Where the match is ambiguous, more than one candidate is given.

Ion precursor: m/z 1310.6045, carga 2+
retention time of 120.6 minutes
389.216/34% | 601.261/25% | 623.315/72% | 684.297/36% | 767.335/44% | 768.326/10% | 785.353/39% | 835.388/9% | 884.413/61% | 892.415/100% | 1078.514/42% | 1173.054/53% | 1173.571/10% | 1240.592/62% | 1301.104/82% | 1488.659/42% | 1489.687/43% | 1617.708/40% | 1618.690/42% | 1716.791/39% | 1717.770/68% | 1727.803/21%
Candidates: {"[-17.0265]-QYPQTTTTVEGHTDSVGPDAYNQK": 0.90}
Share of listed intensity explained: 49%
Cleavages seen: 9 of 23
Fragment assignments: {"y8": 892.42, "y5": 623.32, "y10": 1078.51, "y14": 1488.66, "y15": 1617.71, "y16": 1716.79, "b7-H2O": 785.35, "b6-H2O": 684.30, "y3": 389.22, "b5": 601.26, "y7": 835.39}

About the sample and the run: The sample originates from Pseudomonas putida KT2440. Sample details: strain: PaW85 (KT2440 isogenic); material: whole cells; genotype: wild type; medium: M9 glucose + casamino acids; time: mid-log phase. Protease for the digest: trypsin. For these measurements the instrument was LTQ Orbitrap XL.